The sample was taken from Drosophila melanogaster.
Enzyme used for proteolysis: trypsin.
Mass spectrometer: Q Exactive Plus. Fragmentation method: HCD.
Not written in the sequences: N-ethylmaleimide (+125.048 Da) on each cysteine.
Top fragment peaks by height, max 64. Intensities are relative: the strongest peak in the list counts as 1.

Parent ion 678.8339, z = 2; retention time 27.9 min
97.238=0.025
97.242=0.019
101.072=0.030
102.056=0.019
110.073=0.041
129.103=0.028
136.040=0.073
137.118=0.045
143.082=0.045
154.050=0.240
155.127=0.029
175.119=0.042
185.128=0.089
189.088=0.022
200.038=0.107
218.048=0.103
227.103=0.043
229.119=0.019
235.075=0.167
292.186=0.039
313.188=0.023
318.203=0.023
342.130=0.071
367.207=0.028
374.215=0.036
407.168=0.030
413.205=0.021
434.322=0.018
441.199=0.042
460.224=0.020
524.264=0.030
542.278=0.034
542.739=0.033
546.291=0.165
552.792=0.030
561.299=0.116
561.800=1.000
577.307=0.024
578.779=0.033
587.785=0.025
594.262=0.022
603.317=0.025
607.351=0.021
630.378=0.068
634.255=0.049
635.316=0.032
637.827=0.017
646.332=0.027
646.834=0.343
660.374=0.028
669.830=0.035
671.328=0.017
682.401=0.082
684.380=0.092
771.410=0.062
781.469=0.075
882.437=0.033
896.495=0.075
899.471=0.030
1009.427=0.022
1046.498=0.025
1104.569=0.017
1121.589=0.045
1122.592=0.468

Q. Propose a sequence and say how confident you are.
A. SM[Oxidation]PEDVK[Label:13C(6)15N(2)]PYTR[Label:13C(6)15N(4)], 99%

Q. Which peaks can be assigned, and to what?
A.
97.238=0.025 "n/a"
97.242=0.019 "n/a"
101.072=0.030 "n/a"
102.056=0.019 "imm E"
110.073=0.041 "n/a"
129.103=0.028 "n/a"
136.040=0.073 "n/a"
137.118=0.045 "n/a"
143.082=0.045 "n/a"
154.050=0.240 "n/a"
155.127=0.029 "n/a"
175.119=0.042 "n/a"
185.128=0.089 "y1"
189.088=0.022 "n/a"
200.038=0.107 "n/a"
218.048=0.103 "n/a"
227.103=0.043 "internal-PE"
229.119=0.019 "n/a"
235.075=0.167 "b2"
292.186=0.039 "n/a"
313.188=0.023 "n/a"
318.203=0.023 "n/a"
342.130=0.071 "internal-PED"
367.207=0.028 "n/a"
374.215=0.036 "n/a"
407.168=0.030 "n/a"
413.205=0.021 "n/a"
434.322=0.018 "n/a"
441.199=0.042 "internal-PEDV"
460.224=0.020 "n/a"
524.264=0.030 "n/a"
542.278=0.034 "n/a"
542.739=0.033 "n/a"
546.291=0.165 "y4"
552.792=0.030 "y9-H2O++"
561.299=0.116 "n/a"
561.800=1.000 "y9++"
577.307=0.024 "internal-PEDVK[Label:13C(6)15N(2)]"
578.779=0.033 "n/a"
587.785=0.025 "n/a"
594.262=0.022 "n/a"
603.317=0.025 "y10-CH4SO++"
607.351=0.021 "n/a"
630.378=0.068 "n/a"
634.255=0.049 "n/a"
635.316=0.032 "y10++"
637.827=0.017 "n/a"
646.332=0.027 "n/a"
646.834=0.343 "precursor-CH4SO++"
660.374=0.028 "n/a"
669.830=0.035 "precursor-H2O++"
671.328=0.017 "n/a"
682.401=0.082 "y5"
684.380=0.092 "n/a"
771.410=0.062 "n/a"
781.469=0.075 "y6"
882.437=0.033 "n/a"
896.495=0.075 "y7"
899.471=0.030 "n/a"
1009.427=0.022 "n/a"
1046.498=0.025 "n/a"
1104.569=0.017 "n/a"
1121.589=0.045 "n/a"
1122.592=0.468 "y9"

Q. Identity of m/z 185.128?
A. Assignment for m/z 185.128: y1, i.e. the last residue (R), charge 1+.

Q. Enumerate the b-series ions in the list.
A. b2.

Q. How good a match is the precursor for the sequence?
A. We calculate m/z 678.8328, so the error is +1.6 ppm.

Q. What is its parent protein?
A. Phosphoacetylglucosamine mutase (nst, Q9VTZ4), residues 268 to 278.